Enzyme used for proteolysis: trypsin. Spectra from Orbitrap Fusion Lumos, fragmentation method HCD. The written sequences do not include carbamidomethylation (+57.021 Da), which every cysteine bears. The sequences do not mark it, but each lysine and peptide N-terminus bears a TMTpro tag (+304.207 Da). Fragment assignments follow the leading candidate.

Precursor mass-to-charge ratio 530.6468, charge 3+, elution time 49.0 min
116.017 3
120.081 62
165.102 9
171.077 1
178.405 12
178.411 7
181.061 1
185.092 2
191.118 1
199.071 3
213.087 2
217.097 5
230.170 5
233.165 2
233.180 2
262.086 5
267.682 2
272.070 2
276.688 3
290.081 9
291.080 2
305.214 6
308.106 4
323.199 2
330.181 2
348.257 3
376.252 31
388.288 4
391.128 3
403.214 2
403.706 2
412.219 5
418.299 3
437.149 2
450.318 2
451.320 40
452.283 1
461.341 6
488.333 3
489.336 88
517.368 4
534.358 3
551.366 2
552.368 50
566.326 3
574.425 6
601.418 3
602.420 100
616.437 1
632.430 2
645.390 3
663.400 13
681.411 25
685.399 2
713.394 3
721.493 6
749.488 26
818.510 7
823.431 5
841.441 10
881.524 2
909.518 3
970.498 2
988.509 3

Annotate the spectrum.
602.420 = b3; 489.336 = b2; 120.081 = imm(F); 552.368 = y2; 451.320 = y1; 376.252 = b1; 749.488 = b4; 681.411 = y3; 663.400 = y3-18; 841.441 = y4; 290.081 = internal-CE; 461.341 = a2; 574.425 = a3; 305.214 = whole tag; 721.493 = a4; 412.219 = y4-18^2; 823.431 = y4-18; 262.086 = internal-CE-28; 308.106 = internal-FC; 534.358 = y2-18; 348.257 = a1; 276.688 = y2^2; 988.509 = y5; 909.518 = b5; 391.128 = internal-CET; 437.149 = internal-FCE; 881.524 = a5; 267.682 = y2-18^2; 970.498 = y5-18; 272.070 = internal-CE-18

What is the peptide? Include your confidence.
AIIFCETK (prob. 99%)

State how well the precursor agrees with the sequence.
Calculation gives m/z 530.6454, hence an error of +2.6 ppm.